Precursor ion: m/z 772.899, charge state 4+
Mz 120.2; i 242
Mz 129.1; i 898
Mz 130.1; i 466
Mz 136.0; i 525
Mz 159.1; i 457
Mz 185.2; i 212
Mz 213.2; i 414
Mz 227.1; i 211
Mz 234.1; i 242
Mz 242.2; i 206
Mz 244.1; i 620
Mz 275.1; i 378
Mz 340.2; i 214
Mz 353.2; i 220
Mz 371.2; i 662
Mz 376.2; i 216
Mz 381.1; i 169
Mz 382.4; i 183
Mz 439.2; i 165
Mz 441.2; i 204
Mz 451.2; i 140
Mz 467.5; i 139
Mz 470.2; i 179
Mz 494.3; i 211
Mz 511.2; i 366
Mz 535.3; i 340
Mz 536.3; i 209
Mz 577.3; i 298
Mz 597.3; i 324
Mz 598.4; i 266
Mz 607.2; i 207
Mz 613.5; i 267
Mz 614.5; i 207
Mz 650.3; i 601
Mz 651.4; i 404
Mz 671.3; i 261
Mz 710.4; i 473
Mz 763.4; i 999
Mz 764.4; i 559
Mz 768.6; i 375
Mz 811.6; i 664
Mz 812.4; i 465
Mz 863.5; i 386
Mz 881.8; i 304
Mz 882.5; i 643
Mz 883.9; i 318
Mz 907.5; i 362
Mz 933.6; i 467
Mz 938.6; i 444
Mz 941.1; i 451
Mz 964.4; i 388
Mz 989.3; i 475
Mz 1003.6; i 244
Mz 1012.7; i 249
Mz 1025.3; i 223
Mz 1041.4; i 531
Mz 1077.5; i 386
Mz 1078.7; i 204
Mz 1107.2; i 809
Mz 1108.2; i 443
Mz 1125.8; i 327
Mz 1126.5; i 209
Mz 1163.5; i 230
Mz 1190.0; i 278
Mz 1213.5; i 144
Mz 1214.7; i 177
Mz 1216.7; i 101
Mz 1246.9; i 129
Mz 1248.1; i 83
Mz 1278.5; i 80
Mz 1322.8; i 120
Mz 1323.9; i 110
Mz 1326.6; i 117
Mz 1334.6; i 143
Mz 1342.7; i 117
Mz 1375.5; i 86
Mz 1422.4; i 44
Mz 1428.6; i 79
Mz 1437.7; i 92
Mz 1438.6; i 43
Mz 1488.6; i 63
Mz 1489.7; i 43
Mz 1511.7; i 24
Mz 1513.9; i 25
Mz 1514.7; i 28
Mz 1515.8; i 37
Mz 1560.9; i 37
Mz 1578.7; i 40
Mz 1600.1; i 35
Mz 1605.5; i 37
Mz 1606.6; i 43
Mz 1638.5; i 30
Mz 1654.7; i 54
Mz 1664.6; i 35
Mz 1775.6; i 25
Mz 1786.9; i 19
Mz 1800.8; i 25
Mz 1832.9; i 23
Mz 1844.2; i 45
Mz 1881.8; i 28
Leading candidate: KIEPELESDATITSHDSSTNGLIDFIKK
Estimated confidence: almost certain
PTMs: none
Formula: C134H218N34O49
Theoretical neutral mass: 3087.5612 Da
Explained intensity: 47%
Protein match: Glucose-6-phosphate isomerase (gpi.L, A0A1L8GL32)
Taxon: Xenopus laevis
Measured neutral mass: 3087.567 Da
Ions assigned: 120.2 -> F immonium, 129.1 -> y1-H2O, 242.2 -> b2, 275.1 -> y2, 353.2 -> b3-H2O, 371.2 -> b3, 382.4 -> y6²⁺, 439.2 -> y7²⁺, 451.2 -> b4-NH3, 467.5 -> y8²⁺, 535.3 -> y4, 597.3 -> b5, 607.2 -> b11²⁺, 650.3 -> y5, 710.4 -> b6, 763.4 -> y6, 764.4 -> y6 13C, 768.6 -> parent-H2O⁴⁺, 881.8 -> y16²⁺, 883.9 -> b16²⁺, 933.6 -> y8, 938.6 -> y17²⁺, 989.3 -> y18²⁺, 1041.4 -> b9, 1107.2 -> b21²⁺, 1125.8 -> y21²⁺, 1163.5 -> b22²⁺, 1190.0 -> y22²⁺, 1213.5 -> b11, 1246.9 -> y23²⁺, 1322.8 -> y12, 1323.9 -> y12 13C, 1326.6 -> b12, 1437.7 -> y13, 1438.6 -> y13 13C, 1514.7 -> b14

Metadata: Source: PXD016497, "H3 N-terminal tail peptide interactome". Sample origin: Xenopus laevis. Recorded for this sample: material: egg extract; extract: biotinylated H3.3 N-terminal tail peptide pull-down, streptavidin beads. Digested with trypsin. Instrument: Orbitrap Fusion; fragmentation: HCD. Low-resolution MS/MS; allow 0.5 m/z on fragment masses.